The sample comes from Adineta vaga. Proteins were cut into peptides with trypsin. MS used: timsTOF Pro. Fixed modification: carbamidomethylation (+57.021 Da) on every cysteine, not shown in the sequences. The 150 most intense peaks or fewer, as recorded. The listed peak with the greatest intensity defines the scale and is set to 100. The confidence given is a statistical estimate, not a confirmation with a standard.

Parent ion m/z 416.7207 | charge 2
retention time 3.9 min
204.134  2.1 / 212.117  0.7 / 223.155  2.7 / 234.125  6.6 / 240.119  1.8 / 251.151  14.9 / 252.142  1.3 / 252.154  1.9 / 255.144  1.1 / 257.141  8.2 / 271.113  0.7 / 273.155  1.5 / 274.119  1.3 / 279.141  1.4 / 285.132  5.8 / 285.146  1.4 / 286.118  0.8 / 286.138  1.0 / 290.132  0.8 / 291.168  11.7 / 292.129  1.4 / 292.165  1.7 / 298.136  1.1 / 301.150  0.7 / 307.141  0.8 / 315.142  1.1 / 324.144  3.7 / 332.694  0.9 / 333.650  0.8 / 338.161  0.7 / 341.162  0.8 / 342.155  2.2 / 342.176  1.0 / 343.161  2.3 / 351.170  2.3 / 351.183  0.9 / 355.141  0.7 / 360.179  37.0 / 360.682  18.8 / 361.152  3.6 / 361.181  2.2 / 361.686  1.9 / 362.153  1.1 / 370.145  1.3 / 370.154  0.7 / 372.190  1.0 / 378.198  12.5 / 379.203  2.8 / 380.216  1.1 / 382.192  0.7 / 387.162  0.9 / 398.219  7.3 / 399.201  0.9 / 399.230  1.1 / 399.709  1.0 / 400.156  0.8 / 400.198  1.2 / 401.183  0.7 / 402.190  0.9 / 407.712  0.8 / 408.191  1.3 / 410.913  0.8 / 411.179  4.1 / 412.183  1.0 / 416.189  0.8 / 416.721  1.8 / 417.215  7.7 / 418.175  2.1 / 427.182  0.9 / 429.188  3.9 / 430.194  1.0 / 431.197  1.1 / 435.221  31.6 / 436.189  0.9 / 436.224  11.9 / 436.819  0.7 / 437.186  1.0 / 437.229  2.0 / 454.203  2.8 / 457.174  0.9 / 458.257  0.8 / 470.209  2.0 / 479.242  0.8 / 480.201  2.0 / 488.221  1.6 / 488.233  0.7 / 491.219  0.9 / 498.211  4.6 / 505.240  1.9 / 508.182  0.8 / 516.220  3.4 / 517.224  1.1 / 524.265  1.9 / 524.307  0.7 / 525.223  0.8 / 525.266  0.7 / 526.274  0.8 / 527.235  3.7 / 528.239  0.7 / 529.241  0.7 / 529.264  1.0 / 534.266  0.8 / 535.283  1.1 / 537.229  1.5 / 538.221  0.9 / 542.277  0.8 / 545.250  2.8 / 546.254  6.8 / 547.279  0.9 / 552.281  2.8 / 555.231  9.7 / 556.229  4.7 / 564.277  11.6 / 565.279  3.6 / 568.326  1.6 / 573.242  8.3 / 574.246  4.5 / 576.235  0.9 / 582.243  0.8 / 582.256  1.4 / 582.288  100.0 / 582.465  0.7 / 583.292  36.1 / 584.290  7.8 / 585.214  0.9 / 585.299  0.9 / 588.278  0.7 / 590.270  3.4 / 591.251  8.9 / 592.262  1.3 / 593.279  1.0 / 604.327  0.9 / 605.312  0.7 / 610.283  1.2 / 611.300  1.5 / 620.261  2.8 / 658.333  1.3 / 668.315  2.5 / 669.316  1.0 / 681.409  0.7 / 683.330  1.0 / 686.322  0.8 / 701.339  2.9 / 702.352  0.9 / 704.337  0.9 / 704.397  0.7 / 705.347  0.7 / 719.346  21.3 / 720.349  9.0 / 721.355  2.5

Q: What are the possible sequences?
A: IHFGSSGK
Match probability: 0.99
Could also be: -

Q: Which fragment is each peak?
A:
y2	204.134
a2	223.155
b2	251.151
b2 M+1	252.154
HF-CO internal	257.141
y3-H2O	273.155
FGS-H2O internal	274.119
HF internal	285.132
HF internal M+1	286.138
y3	291.168
FGS internal	292.129
HFG internal	342.155
y7-H2O^2	351.170
y7^2	360.179
y7^2 M+1	360.682
y7^2 M+2	361.181
y7^2 M+3	361.686
y4	378.198
y4 M+1	379.203
b3	398.219
precursor-H2O^2	407.712
precursor^2	416.721
HFGS internal	429.188
HFGS internal M+1	430.194
y5	435.221
y5 M+1	436.224
y5 M+2	437.229
b5-H2O	524.265
b5-H2O M+1	525.266
b5	542.277
y6-H2O	564.277
y6-H2O M+1	565.279
y6	582.288
y6 M+1	583.292
y6 M+2	584.290
y6 M+3	585.299
b6-H2O	611.300
a7	658.333
b7-H2O	668.315
b7-H2O M+1	669.316
b7	686.322
y7-H2O	701.339
y7	719.346
y7 M+1	720.349
y7 M+2	721.355